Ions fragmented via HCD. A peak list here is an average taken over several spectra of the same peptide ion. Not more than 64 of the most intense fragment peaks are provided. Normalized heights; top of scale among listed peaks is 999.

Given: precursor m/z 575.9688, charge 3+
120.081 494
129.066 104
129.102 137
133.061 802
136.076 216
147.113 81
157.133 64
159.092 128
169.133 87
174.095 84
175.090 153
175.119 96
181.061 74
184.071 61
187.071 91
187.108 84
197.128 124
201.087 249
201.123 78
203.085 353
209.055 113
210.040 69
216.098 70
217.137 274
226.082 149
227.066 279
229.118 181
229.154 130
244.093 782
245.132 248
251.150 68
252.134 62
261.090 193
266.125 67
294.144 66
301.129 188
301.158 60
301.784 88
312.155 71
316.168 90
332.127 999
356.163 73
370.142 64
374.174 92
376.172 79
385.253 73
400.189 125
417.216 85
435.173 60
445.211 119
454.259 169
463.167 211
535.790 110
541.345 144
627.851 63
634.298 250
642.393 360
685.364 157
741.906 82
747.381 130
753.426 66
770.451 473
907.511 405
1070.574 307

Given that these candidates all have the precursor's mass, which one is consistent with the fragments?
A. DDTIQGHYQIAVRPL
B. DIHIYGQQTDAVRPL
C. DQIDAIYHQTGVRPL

It's C: DQIDAIYHQTGVRPL. Matched fragment ions of the b and y series: 2 for A, 3 for B and 13 for C.

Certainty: almost certain
Ion assignments:
136.076  imm(Y)
216.098  a2+
226.082  b2-H2O+
227.066  b2-NH3+
229.154  y2+
244.093  b2+
385.253  y3+
454.259  y8++
535.790  y9++
541.345  y5+
627.851  y11++
642.393  y6+
685.364  y12++
741.906  y13++
753.426  y7-NH3+
770.451  y7+
907.511  y8+
1070.574  y9+